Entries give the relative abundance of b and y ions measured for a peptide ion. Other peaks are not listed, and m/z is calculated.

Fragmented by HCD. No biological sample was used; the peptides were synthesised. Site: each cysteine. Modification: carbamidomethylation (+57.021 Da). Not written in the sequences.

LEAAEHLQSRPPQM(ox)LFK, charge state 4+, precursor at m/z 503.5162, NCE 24
147.113 2 y1
243.134 20 b2
294.181 1 y2
314.171 1 b3
326.158 1 b6++
382.701 1 b7++
385.208 1 b4
446.730 1 b8++
454.252 1 y11+++
499.938 2 y12+++
535.600 1 b14+++
542.952 2 y13+++
554.301 1 y4
560.303 1 y9++
566.631 8 y14+++
573.294 1 b15+++
590.310 100 y15+++
624.332 4 y10++
633.324 34 y16+++
651.310 1 b6
680.874 2 y11++
749.403 1 y12++
859.438 1 b15++

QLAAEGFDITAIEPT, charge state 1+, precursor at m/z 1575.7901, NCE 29
217.118 18 y2
242.150 16 b2
313.187 23 b3
346.161 5 y3
384.224 21 b4
513.267 40 b5
570.288 17 b6
717.357 36 b7
832.384 100 b8
945.468 79 b9
1006.509 5 y9
1046.515 58 b10
1117.552 82 b11
1230.636 52 b12
1359.679 53 b13

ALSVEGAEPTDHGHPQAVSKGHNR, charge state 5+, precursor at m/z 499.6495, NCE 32
175.119 6 y1
185.128 31 b2
213.614 2 y3++
242.125 5 y4++
272.160 9 b3
289.162 4 y2
306.172 3 y5++
349.688 4 y6++
365.200 22 y10+++
399.222 2 y7++
434.741 8 y8++
475.580 14 y13+++
483.242 26 y4
498.770 5 y9++
513.922 10 y14+++
547.297 54 y10++
547.605 12 y15+++
557.293 5 b6
579.956 100 y16+++
611.337 9 y5
615.826 4 y11++
622.970 4 y17+++
644.337 15 y12++
665.656 19 y19+++
690.340 4 b21+++
698.369 22 y6
708.670 12 y20+++
712.866 19 y13++
770.380 14 y14++
797.438 9 y7
820.904 11 y15++
868.475 10 y8
869.430 48 y16++
933.951 4 y17++
1093.586 12 y10

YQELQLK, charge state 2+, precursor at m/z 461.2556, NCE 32
147.113 21 y1
251.173 1 y4++
260.197 42 y2
292.129 36 b2
379.724 2 y6++
388.255 21 y3
421.172 9 b3
501.340 35 y4
534.256 3 b4
630.382 100 y5
662.314 1 b5
758.441 35 y6

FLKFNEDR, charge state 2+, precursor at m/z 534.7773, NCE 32
175.119 20 y1
261.160 9 b2
290.146 14 y2
340.654 1 y5++
389.255 2 b3
390.208 1 b6++
404.701 69 y6++
419.188 3 y3
461.243 19 y7++
533.231 27 y4
536.323 6 b4
650.366 1 b5
680.300 100 y5
779.409 1 b6
808.395 75 y6
894.436 1 b7
921.479 7 y7

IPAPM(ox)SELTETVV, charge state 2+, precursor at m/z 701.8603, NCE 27
118.086 12 y1
211.144 22 b2
217.155 51 y2
282.181 13 b3
742.344 28 b7
855.428 100 b8
956.476 56 b9
1085.518 50 b10
1186.566 83 b11

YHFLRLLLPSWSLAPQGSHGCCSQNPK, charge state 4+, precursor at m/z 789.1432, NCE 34
147.113 31 y1
244.166 74 y2
301.130 79 b2
358.208 15 y3
359.195 17 b5++
415.737 25 b6++
448.198 12 b3
472.279 25 b7++
528.821 21 b8++
544.224 5 y9++
561.282 6 b4
573.299 7 y5
616.251 14 y11++
717.383 14 b5
728.806 100 y13++
764.325 26 y14++
820.867 6 y15++
830.467 13 b6
864.383 15 y16++
893.360 5 y7
943.551 34 b7
950.382 25 y8
997.501 7 y26+++
1056.635 66 b8
1087.441 13 y9
1174.473 6 y10
1231.494 22 y11
1240.720 11 b10
1456.606 32 y13
1527.643 5 y14

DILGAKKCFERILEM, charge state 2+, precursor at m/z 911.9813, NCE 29
150.058 43 y1
229.118 50 b2
399.224 25 b4
470.261 13 b5
659.850 19 b11++
677.354 16 y10++
716.392 32 b12++
741.384 68 y12++
772.935 56 b13++
797.926 52 y13++
837.456 100 b14++
854.468 57 y14++
937.481 24 y7
1097.512 35 y8
1225.607 19 y9

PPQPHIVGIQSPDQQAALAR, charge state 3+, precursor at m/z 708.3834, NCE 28
175.119 9 y1
195.113 1 b2
246.156 14 y2
279.145 7 b5++
323.171 8 b3
335.687 17 b6++
359.240 12 y3
379.219 3 y7++
385.221 15 b7++
413.732 56 b8++
420.224 1 b4
430.277 21 y4
436.733 2 y8++
470.274 27 b9++
485.259 100 y9++
501.314 31 y5
528.775 44 y10++
534.303 67 b10++
557.283 20 b5
577.819 43 b11++
592.805 7 y11++
626.346 2 b12++
629.373 23 y6
670.367 22 b6
683.859 6 b13++
727.392 2 y14++
747.889 5 b14++
757.432 19 y7
769.436 20 b7
811.918 5 b15++
826.457 25 b8
847.436 5 b16++
872.458 15 y8
882.955 2 b17++
939.541 37 b9
969.511 89 y9
1013.545 2 y19++
1056.543 46 y10
1067.600 17 b10
1154.632 21 b11
1184.602 12 y11
1354.707 4 y13
1366.711 1 b13

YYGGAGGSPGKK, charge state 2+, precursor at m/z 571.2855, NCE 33
147.113 4 y1
327.134 17 b2
408.222 8 y10++
429.282 12 y4
489.754 15 y11++
630.357 22 y7
701.394 9 y8
758.416 18 y9
815.437 100 y10
978.500 12 y11

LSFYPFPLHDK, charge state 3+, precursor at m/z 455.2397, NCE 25
147.113 2 y1
201.123 17 b2
262.140 4 y2
305.171 18 y5++
348.192 7 b3
378.706 3 y6++
399.199 13 y3
427.232 69 y7++
508.764 38 y8++
511.255 13 b4
512.283 8 y4
582.298 4 y9++
608.308 16 b5
609.336 100 y5
625.814 13 y10++
755.376 3 b6
756.404 12 y6
853.457 82 y7
1016.520 8 y8

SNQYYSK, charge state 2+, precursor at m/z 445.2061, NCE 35
147.113 56 y1
202.082 34 b2
234.145 100 y2
330.141 8 b3
397.208 67 y3
560.271 34 y4
688.330 13 y5
802.373 3 y6